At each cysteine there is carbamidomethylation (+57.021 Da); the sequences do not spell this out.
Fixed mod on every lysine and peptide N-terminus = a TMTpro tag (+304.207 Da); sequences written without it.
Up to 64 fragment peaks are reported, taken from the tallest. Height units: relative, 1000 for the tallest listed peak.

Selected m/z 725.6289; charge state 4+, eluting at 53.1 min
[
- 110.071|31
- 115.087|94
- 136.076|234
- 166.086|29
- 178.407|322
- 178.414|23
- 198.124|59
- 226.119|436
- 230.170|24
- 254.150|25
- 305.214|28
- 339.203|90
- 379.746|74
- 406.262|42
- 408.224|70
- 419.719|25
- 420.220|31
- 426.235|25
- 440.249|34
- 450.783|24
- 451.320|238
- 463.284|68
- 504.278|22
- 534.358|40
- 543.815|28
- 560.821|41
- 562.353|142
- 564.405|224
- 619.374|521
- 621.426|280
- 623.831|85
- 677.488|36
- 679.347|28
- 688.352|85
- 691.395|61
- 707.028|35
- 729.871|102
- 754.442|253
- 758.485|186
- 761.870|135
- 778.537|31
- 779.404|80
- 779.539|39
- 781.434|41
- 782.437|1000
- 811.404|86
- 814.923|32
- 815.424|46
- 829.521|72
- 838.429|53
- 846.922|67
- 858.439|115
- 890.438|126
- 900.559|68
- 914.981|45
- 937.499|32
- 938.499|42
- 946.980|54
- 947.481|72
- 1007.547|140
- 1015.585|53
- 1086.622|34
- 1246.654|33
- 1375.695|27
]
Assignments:
782.437,b5+
619.374,b4+
226.119,PQ internal
621.426,y3+
754.442,a5+
451.320,y1+
136.076,Imm-Y
564.405,y2+
758.485,y4+
562.353,b3+
1007.547,b7+
761.870,y11++
890.438,y14++
858.439,y14-CH4SO++
729.871,y11-CH4SO++
339.203,y7+++
811.404,y12++
623.831,y9++
688.352,y10++
779.404,y12-CH4SO++
379.746,y4++
829.521,y5+
947.481,y15++ iso1
900.559,y6+
463.284,b2+
846.922,y13++
198.124,PQ-CO internal
946.980,y15++
1015.585,y7+
815.424,y13-CH4SO++ iso1
914.981,y15-CH4SO++
406.262,b1+
534.358,a3+
1086.622,y8+
1246.654,y9+
814.923,y13-CH4SO++
110.071,Imm-H
543.815,y8++
305.214,tag ion
679.347,y10-H2O++
1375.695,y10+
426.235,PQLS internal
450.783,y6++
Leading candidate: TGVGYPQLSAVM[+15.9949]ECADAAHGLK
Probability correct: 99%
Modified residues: oxidation on M12
Intensity explained: 83%
Bonds covered: 20 of 21
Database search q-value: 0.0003
Taxon: Homo sapiens
Order not shown by the fragments: P6-Q7
Likely co-fragmented peptide: DASLM[+15.9949]VTNDGATILK (3+, m/z 725.07): y3+ 677.488, b4+ 691.395, y4+ 778.537, b5+ 838.429, b6+ 937.499

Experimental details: This sample is of Homo sapiens origin. The sample: strain: HCT116; material: cell lysate; extract: soluble fraction after 48-58 °C heat gradient; multiplexed treatments: water control, O-acetyl-ADP-ribose, ADP-ribose, nicotinamide, NAD, AMP (1 mM each). Protein cleavage by trypsin. Acquisition details: instrument Orbitrap Fusion Lumos, fragmentation HCD.